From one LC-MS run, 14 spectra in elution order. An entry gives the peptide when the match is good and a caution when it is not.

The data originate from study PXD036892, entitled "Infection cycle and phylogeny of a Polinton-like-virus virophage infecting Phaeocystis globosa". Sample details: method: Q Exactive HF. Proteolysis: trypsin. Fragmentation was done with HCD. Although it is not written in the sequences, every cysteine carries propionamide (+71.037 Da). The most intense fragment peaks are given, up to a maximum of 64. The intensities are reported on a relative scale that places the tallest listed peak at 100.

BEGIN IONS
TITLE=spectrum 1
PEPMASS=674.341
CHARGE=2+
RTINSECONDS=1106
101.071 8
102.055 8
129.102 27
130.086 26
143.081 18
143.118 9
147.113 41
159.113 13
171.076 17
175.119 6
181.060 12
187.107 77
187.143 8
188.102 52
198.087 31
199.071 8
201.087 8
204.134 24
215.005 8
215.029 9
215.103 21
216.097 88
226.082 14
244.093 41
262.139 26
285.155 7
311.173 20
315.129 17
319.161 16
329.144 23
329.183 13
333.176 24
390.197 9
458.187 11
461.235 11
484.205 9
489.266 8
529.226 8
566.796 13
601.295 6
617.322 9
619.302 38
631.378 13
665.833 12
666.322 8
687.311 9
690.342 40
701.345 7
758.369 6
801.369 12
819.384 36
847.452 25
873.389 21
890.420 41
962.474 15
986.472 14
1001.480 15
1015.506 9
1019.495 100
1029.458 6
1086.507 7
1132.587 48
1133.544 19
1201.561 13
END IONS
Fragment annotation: 102.06 [imm E] | 129.10 [y1-18] | 130.09 [y1-17] | 147.11 [y1] | 188.10 [a2] | 198.09 [b2-18] | 199.07 [b2-17] | 216.10 [b2] | 262.14 [y2] | 311.17 [b3-18] | 329.18 [b3] | 333.18 [y3] | 484.21 [b5-17] | 489.27 [y5] | 566.80 [y11^2+] | 601.30 [b12^2+] | 617.32 [y12^2+] | 631.38 [y6] | 665.83 [parent-17^2+] | 847.45 [y8] | 962.47 [y9] | 1001.48 [y10-18] | 1015.51 [b10] | 1019.50 [y10] | 1132.59 [y11] | 1201.56 [b12]
Top hit: NTLGDSEK[Methyl]GVADK - high, 90%
Chemical formula: C55H94N16O23 | Calculated mass: 1346.6678 Da | Bonds covered: 10 of 12 | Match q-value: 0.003 | Stretches of unproven order: S6-E7, G9-V10

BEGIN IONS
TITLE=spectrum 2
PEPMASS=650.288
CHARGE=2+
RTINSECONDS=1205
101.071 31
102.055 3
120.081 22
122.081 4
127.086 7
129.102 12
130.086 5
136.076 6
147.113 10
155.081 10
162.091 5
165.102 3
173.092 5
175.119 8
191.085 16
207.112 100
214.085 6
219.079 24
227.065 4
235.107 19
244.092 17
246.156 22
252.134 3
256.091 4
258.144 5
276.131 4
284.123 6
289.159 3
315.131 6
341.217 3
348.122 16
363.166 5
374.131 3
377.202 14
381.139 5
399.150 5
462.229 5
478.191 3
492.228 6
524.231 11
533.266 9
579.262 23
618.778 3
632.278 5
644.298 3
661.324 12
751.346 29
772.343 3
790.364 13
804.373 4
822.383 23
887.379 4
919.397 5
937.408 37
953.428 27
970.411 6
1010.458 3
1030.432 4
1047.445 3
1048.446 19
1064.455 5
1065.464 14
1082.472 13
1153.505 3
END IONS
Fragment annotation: nothing assigned
Top hit: unknown

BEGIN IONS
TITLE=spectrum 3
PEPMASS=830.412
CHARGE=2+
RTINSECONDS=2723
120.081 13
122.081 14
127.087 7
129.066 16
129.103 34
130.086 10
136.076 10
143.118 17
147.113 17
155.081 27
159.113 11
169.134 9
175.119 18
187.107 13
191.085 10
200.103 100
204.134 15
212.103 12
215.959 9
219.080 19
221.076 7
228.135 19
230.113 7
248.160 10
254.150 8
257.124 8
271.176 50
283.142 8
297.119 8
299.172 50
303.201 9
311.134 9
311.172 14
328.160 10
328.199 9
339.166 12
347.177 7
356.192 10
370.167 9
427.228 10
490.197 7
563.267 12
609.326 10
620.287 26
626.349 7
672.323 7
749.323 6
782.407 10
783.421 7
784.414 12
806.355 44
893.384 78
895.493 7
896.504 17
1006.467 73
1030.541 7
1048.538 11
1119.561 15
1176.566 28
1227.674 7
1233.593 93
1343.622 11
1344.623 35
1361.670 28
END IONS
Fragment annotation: 129.07 [b2] | 129.10 [y1-18] | 130.09 [y1-17] | 147.11 [y1] | 200.10 [b3] | 228.14 [internal VQ] | 248.16 [y2] | 271.18 [a4] | 299.17 [b4] | 356.19 [internal AVQG] | 427.23 [b5] | 563.27 [y5] | 620.29 [y6] | 672.32 [y14-18^2+] | 749.32 [y7] | 806.36 [y8] | 893.38 [y9] | 1006.47 [y10] | 1119.56 [y11] | 1176.57 [y12] | 1233.59 [y13] | 1344.62 [y14-17]
Top hit: GAAVQGGILSGEGGEETK - very high, 99%
Chemical formula: C68H114N20O28 | Calculated mass: 1658.8111 Da | Bonds covered: 14 of 17 | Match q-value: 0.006 | Termini: one end was not made by the enzyme | Stretches of unproven order: G1-A2, G14-E16

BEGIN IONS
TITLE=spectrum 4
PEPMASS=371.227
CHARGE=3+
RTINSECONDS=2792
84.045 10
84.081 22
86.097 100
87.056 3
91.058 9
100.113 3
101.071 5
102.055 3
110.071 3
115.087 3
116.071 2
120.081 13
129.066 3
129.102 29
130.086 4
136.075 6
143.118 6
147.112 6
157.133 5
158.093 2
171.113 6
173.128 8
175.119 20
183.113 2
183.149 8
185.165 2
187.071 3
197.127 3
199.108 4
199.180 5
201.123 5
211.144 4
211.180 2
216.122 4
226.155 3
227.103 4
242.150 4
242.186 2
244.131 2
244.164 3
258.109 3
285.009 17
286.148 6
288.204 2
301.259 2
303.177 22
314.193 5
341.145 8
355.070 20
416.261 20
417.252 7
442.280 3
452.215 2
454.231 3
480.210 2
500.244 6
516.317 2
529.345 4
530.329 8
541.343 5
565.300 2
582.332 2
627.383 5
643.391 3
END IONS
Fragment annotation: 84.05 [imm E-18] | 84.08 [imm K-17] | 86.10 [imm L/I] | 87.06 [imm N] | 101.07 [imm Q] | 102.06 [imm E] | 158.09 [y1-17] | 175.12 [y1] | 242.19 [b2] | 286.15 [y2-17] | 303.18 [y2] | 341.15 [internal PEN] | 416.26 [y3] | 454.23 [internal PENL] | 529.35 [y4] | 565.30 [b5-17] | 643.39 [y5]
Top hit: IKPENLLQR as its M+1 isotope - very high, 99%
Chemical formula: C49H87N15O14 | Calculated mass: 1109.6557 Da | Bonds covered: 6 of 8 | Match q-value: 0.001 | Stretches of unproven order: I1-K2, P3-E4

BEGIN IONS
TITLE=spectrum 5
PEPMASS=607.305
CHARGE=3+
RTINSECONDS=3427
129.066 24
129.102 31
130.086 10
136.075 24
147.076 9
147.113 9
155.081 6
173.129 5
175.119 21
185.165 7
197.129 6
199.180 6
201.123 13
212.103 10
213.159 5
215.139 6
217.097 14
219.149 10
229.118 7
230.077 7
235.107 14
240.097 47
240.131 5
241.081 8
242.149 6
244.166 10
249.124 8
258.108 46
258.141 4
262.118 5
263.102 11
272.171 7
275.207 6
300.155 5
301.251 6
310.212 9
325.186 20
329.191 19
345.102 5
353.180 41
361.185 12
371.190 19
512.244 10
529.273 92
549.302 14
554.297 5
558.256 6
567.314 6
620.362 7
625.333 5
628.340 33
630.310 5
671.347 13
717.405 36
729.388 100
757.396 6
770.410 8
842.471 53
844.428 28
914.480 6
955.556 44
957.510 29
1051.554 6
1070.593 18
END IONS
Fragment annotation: 175.12 [y1] | 235.11 [a2] | 263.10 [b2] | 272.17 [y2] | 757.40 [y6] | 844.43 [y7] | 957.51 [y8] | 1070.59 [y9]
Top hit: FDDNASVIISKENNPR as its M+1 isotope - high, 90%
Chemical formula: C77H123N23O28 | Calculated mass: 1817.8908 Da | Bonds covered: 7 of 15 | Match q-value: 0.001 | Stretches of unproven order: F1-D2, D3-V7, K11-N14

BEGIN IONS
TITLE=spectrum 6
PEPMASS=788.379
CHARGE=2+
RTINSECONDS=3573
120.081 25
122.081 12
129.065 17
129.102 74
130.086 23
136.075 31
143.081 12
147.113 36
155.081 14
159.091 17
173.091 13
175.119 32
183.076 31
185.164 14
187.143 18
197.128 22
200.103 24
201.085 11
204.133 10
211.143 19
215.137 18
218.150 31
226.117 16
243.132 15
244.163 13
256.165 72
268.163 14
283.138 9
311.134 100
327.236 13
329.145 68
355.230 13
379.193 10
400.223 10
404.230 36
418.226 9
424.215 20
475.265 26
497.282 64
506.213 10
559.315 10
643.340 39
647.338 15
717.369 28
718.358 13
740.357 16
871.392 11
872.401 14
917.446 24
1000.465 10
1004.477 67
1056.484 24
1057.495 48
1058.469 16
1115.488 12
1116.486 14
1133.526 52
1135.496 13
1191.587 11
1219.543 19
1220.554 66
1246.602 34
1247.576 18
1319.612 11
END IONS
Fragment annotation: 129.10 [y1-18] | 130.09 [y1-17] | 147.11 [y1] | 159.09 [imm W] | 173.09 [a2] | 183.08 [b2-18] | 201.09 [b2] | 218.15 [y2] | 311.13 [b3-18] | 329.15 [b3] | 404.23 [y3] | 424.22 [b4-18] | 475.27 [y4] | 717.37 [y6] | 917.45 [y8] | 1004.48 [y9] | 1116.49 [y10-17] | 1133.53 [y10] | 1246.60 [y11]
Top hit: EAQLESEANQAWAK as its M+1 isotope - very high, 99%
Chemical formula: C67H103N19O25 | Calculated mass: 1573.7372 Da | Bonds covered: 10 of 13 | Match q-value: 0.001 | Stretches of unproven order: E1-A2, E7-A8, N9-Q10

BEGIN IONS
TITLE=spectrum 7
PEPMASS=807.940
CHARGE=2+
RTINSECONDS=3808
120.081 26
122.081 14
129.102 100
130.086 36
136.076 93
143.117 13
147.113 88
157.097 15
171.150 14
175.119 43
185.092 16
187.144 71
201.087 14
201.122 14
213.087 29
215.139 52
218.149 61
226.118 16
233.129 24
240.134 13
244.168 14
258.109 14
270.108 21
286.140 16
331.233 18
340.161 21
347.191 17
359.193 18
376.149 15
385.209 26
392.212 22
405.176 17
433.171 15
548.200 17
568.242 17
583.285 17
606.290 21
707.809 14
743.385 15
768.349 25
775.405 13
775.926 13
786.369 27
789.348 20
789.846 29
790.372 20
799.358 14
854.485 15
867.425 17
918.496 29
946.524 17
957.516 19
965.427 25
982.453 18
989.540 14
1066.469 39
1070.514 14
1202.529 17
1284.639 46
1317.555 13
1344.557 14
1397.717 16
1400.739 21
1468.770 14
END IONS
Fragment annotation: nothing assigned
Top hit: no reliable match

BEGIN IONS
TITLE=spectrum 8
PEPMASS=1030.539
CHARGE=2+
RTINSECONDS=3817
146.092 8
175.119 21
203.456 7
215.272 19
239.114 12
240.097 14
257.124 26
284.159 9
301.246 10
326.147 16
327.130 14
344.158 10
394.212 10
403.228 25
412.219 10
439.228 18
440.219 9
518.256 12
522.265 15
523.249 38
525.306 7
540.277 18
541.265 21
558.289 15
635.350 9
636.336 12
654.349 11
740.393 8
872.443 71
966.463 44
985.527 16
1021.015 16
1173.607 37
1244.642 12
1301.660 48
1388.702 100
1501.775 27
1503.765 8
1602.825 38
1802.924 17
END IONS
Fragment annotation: 175.12 [y1] | 239.11 [b2-18] | 240.10 [b2-17] | 257.12 [b2] | 326.15 [b3-18] | 327.13 [b3-17] | 344.16 [b3] | 403.23 [y3] | 439.23 [b4-18] | 440.22 [b4-17] | 518.26 [y4] | 540.28 [b5-18] | 541.27 [b5-17] | 558.29 [b5] | 654.35 [b6-17] | 740.39 [b7-18] | 872.44 [y7] | 985.53 [y8] | 1021.02 [parent-18^2+] | 1173.61 [y10] | 1244.64 [y11] | 1301.66 [y12] | 1388.70 [y13] | 1501.78 [y14] | 1602.83 [y15] | 1802.92 [y17]
Top hit: QQSITISGASTLPKEDVER as its M+1 isotope - very high, 99%
Chemical formula: C86H147N25O33 | Calculated mass: 2058.0593 Da | Bonds covered: 13 of 18 | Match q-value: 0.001 | Stretches of unproven order: S10-T11, P13-E15, V17-E18

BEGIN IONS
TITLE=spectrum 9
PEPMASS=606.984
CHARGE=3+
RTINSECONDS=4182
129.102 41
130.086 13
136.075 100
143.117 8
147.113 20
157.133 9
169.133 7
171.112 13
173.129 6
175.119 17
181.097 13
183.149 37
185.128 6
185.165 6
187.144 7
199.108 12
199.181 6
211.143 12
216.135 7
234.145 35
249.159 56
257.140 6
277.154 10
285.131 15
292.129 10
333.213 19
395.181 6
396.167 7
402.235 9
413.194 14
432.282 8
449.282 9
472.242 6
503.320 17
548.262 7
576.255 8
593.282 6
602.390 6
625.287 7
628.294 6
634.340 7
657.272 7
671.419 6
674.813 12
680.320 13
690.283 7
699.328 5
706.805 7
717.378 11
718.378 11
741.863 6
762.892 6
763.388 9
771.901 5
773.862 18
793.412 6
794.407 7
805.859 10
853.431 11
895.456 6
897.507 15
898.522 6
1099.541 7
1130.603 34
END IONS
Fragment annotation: nothing assigned
Top hit: unknown

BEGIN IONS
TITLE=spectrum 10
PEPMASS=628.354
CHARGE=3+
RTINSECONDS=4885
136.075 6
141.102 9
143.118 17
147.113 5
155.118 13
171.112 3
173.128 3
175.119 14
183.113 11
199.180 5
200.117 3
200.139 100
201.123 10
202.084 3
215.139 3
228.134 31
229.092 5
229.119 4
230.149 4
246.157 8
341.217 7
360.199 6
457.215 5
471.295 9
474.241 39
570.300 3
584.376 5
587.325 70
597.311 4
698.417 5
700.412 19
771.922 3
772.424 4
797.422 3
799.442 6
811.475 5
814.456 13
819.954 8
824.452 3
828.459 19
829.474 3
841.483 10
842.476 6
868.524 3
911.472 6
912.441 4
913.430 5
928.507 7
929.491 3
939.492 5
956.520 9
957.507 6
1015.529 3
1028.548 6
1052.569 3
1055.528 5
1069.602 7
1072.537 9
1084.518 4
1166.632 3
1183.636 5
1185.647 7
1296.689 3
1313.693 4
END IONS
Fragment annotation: 143.12 [internal LG-28] | 171.11 [internal LG] | 173.13 [internal LS-28] | 175.12 [y1] | 183.11 [internal LS-18] | 200.14 [a2] | 201.12 [internal LS] | 202.08 [internal SN] | 228.13 [b2] | 229.09 [internal NN] | 230.15 [internal SK[Methyl]] | 246.16 [y2] | 341.22 [b3] | 360.20 [y3] | 457.22 [y4-17] | 471.30 [internal LSK[Methyl]Q] | 474.24 [y4] | 570.30 [y5-17] | 587.33 [y5] | 698.42 [b6] | 700.41 [y6] | 771.92 [y14^2+] | 772.42 [y14^2+ isotope] | 797.42 [y7-17] | 814.46 [y7] | 819.95 [y15-17^2+] | 828.46 [y15^2+] | 868.52 [b8] | 911.47 [y8-17] | 928.51 [y8] | 1015.53 [y9] | 1052.57 [b10-17] | 1055.53 [y10-17] | 1069.60 [b10] | 1072.54 [y10] | 1166.63 [b11-17] | 1183.64 [b11] | 1185.65 [y11] | 1313.69 [y12]
Top hit: NILSK[Methyl]QLGSNNLLNNAR - high, 85% / another sequence or form - very low, 15%
Chemical formula: C79H139N27O26 | Calculated mass: 1882.0385 Da | Bonds covered: 14 of 16 | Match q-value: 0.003 | Stretches of unproven order: N1-I2, S4-K5

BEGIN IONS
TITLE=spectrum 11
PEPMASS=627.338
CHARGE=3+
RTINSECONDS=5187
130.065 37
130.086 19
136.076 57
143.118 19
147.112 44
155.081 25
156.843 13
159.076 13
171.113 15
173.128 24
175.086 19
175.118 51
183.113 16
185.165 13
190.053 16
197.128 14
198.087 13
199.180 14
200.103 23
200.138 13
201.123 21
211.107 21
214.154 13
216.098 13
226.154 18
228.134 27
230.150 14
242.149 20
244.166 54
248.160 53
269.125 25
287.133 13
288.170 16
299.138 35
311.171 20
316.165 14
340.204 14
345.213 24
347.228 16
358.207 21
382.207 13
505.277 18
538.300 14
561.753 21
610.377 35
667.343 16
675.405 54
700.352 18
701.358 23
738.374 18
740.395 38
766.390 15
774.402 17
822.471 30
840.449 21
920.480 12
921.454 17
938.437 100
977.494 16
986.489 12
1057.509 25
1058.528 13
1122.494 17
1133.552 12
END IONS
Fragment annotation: 130.09 [y1-17] | 147.11 [y1] | 198.09 [internal GAS-18] | 200.10 [b3] | 216.10 [internal GAS] | 230.15 [y2-18] | 248.16 [y2] | 269.13 [b4-18] | 287.13 [b4] | 347.23 [y3] | 382.21 [b5-18] | 675.41 [y7] | 740.40 [y14^2+] | 822.47 [y8] | 840.45 [y16^2+] | 986.49 [b10]
Top hit: AGASIVDRDTAFGASLVTK as its M+1 isotope - very high, 99%
Chemical formula: C81H135N23O28 | Calculated mass: 1877.9847 Da | Bonds covered: 9 of 18 | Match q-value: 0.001 | Stretches of unproven order: A1-A3, V6-T10, G13-L16

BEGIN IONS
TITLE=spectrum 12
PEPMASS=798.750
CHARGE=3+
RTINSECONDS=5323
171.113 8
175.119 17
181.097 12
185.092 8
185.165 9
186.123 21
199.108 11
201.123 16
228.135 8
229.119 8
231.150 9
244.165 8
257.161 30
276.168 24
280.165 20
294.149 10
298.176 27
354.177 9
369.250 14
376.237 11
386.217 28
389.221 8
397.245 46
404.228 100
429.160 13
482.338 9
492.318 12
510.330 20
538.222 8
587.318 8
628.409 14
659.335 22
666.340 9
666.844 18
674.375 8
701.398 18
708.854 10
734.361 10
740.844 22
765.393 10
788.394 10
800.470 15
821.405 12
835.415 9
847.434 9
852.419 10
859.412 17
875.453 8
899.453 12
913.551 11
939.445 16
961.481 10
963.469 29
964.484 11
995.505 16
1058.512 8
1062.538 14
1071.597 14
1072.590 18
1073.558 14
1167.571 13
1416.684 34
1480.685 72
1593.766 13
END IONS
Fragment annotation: 257.16 [b3] | 280.17 [internal PTV-18] | 294.15 [y2] | 298.18 [internal PTV] | 376.24 [a4] | 386.22 [b4-18] | 397.25 [internal PTVV] | 404.23 [b4] | 429.16 [internal PSED] | 510.33 [internal PTVVL] | 538.22 [y4] | 701.40 [b7] | 740.84 [y13^2+] | 800.47 [b8] | 852.42 [y7] | 875.45 [y8-64] | 913.55 [b9] | 939.45 [y8] | 995.51 [y18^2+] | 1416.68 [y13-64] | 1480.69 [y13] | 1593.77 [y14]
Top hit: AGKFPTVVLPSEDLSSKVDEM[Oxidation]K as its M+1 isotope - very high, 99%
Chemical formula: C105H173N25O36S | Calculated mass: 2392.2196 Da | Bonds covered: 9 of 21 | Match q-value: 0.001 | Stretches of unproven order: A1-K3, P5-V7, P10-L14, S16-V18, D19-E20, M21-K22

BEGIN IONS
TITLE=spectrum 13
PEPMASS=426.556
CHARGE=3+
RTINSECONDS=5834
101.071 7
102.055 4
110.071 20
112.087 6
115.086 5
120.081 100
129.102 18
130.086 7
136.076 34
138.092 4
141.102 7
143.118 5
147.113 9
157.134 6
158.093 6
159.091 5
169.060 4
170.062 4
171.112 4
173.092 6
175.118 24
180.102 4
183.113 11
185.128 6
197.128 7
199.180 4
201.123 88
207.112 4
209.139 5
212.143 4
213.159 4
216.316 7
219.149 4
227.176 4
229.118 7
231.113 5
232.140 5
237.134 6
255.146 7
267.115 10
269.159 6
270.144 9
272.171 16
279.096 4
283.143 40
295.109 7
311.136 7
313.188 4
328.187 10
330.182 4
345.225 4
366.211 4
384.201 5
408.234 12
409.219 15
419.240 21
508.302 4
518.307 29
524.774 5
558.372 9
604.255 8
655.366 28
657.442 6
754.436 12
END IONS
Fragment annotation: 110.07 [imm H] | 112.09 [imm R-17] | 120.08 [imm F] | 158.09 [y1-17] | 175.12 [y1] | 201.12 [a2] | 209.14 [internal VH-28] | 229.12 [b2] | 237.13 [internal VH] | 255.15 [y2-17] | 267.12 [internal M[Oxidation]F-28] | 272.17 [y2] | 295.11 [internal M[Oxidation]F] | 328.19 [y5^2+] | 384.20 [internal FVH] | 419.24 [y3] | 518.31 [y4] | 524.77 [y8^2+] | 655.37 [y5] | 754.44 [y6]
Top hit: DLM[Oxidation]FVHVFPR as its M+1 isotope - very high, 99%
Chemical formula: C60H89N15O14S | Calculated mass: 1275.6434 Da | Bonds covered: 7 of 9 | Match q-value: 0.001 | Stretches of unproven order: D1-L2, M3-F4

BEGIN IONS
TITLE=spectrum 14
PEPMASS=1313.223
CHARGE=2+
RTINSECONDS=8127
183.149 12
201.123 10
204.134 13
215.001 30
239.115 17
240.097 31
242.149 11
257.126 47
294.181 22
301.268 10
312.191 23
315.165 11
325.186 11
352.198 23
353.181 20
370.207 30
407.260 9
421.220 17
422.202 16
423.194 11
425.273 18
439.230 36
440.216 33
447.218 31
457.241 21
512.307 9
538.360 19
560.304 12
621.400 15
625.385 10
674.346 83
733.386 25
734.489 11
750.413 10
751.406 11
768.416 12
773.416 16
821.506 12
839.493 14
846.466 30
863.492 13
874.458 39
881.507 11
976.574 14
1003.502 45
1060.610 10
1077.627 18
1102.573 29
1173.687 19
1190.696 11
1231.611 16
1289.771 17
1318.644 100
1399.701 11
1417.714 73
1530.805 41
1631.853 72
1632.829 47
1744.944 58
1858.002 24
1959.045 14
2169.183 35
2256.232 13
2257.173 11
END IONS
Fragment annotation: nothing assigned
Top hit: unknown